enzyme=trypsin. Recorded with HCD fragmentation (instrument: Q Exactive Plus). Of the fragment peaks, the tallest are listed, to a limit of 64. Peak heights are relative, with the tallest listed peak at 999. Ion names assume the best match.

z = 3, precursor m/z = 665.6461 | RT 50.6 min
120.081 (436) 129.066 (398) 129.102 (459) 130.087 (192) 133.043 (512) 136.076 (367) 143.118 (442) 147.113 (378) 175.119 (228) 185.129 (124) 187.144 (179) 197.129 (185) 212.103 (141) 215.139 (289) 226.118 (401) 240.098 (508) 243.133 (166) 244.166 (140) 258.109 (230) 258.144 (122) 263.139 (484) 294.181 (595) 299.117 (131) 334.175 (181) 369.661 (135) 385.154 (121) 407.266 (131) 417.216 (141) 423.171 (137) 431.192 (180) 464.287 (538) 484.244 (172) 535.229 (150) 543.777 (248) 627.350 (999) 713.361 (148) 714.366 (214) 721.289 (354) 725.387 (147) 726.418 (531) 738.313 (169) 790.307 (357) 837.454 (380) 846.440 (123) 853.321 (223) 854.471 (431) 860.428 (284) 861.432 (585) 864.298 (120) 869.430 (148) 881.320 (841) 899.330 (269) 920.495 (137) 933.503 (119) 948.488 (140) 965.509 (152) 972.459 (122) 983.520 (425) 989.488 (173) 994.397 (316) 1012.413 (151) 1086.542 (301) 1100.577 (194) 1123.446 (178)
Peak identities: y1 +K = 147.113 | y2 +F = 294.181 | y3 +L = 407.266 | y4 +G = 464.287 | y5 +Y = 627.350 | y6 +V = 726.418 | y7 +Q = 854.471 | y8 +E = 983.520 | b2 +EQ = 258.109 | b8 = 899.330 | b9 +I = 1012.413 | y1-H2O = 129.102 | y1-NH3 = 130.087 | y7-NH3 = 837.454 | y8-H2O = 965.509 | b2-H2O = 240.098 | b5-H2O = 535.229 | b7-H2O = 721.289 | b8-H2O = 881.320 | b9-H2O = 994.397 | b10-H2O = 1123.446 | int IE-CO = 215.139 | int IE = 243.133 | int VY = 263.139 | int YGL = 334.175 | imm. F = 120.081 | imm. C(cam) = 133.043 | imm. Y = 136.076
Leading candidate: EQGTHEGC[+57.0215]IEQVYGLFK
Chance of being right: 99%
PTMs: carbamidomethylation on C8 | Elemental formula: C87H131N23O29S | Explained intensity: 59% | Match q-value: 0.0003 | Precursor neutral mass: 1993.916 Da | Order not shown by the fragments: E1-Q2, G3-C8